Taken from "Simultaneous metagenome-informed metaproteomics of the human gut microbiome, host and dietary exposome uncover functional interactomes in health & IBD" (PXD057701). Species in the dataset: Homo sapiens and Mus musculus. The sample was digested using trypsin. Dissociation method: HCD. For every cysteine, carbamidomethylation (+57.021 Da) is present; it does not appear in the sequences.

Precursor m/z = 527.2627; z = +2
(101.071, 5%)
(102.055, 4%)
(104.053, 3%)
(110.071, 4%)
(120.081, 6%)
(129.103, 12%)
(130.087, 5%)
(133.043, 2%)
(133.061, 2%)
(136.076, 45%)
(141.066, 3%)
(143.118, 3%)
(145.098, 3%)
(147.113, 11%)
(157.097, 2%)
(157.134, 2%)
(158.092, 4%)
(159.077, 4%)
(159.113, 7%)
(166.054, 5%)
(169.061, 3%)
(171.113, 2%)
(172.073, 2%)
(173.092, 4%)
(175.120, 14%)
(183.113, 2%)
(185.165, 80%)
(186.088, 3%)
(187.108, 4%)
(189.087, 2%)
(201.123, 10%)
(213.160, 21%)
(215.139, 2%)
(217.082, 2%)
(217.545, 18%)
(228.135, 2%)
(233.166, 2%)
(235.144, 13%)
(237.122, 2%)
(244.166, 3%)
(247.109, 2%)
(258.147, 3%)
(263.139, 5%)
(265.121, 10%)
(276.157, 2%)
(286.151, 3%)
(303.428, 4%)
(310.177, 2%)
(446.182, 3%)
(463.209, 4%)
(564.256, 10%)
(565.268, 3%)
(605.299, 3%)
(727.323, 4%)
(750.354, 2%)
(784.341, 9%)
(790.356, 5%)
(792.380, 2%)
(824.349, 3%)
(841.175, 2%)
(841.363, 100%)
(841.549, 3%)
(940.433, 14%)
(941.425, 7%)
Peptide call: IVGGYTCQR - 99%
Monoisotopic mass: 1052.5073 Da
Error: +3.4 ppm
Share of listed intensity explained: 63%
Cleavages seen: 7 of 8
Source protein: trypsin (Prss3b, Q9CPN9)
Protein's organism: Mus musculus
Order taken from the database: C7-Q8
Peak assignments:
(101.071, 5%) Imm-Q
(102.055, 4%) ?
(104.053, 3%) ?
(110.071, 4%) ?
(120.081, 6%) ?
(129.103, 12%) int VG-28
(130.087, 5%) ?
(133.043, 2%) Imm-C(cam)
(133.061, 2%) ?
(136.076, 45%) Imm-Y
(141.066, 3%) ?
(143.118, 3%) ?
(145.098, 3%) ?
(147.113, 11%) ?
(157.097, 2%) int VG
(157.134, 2%) ?
(158.092, 4%) y1-17
(159.077, 4%) ?
(159.113, 7%) ?
(166.054, 5%) ?
(169.061, 3%) ?
(171.113, 2%) ?
(172.073, 2%) ?
(173.092, 4%) ?
(175.120, 14%) y1
(183.113, 2%) ?
(185.165, 80%) a2
(186.088, 3%) ?
(187.108, 4%) ?
(189.087, 2%) ?
(201.123, 10%) ?
(213.160, 21%) b2
(215.139, 2%) ?
(217.082, 2%) ?
(217.545, 18%) ?
(228.135, 2%) ?
(233.166, 2%) ?
(235.144, 13%) ?
(237.122, 2%) ?
(244.166, 3%) ?
(247.109, 2%) ?
(258.147, 3%) ?
(263.139, 5%) ?
(265.121, 10%) ?
(276.157, 2%) ?
(286.151, 3%) y2-17
(303.428, 4%) ?
(310.177, 2%) ?
(446.182, 3%) y3-17
(463.209, 4%) y3
(564.256, 10%) y4
(565.268, 3%) ?
(605.299, 3%) ?
(727.323, 4%) y5
(750.354, 2%) ?
(784.341, 9%) y6
(790.356, 5%) ?
(792.380, 2%) ?
(824.349, 3%) ?
(841.175, 2%) ?
(841.363, 100%) y7
(841.549, 3%) ?
(940.433, 14%) y8
(941.425, 7%) ?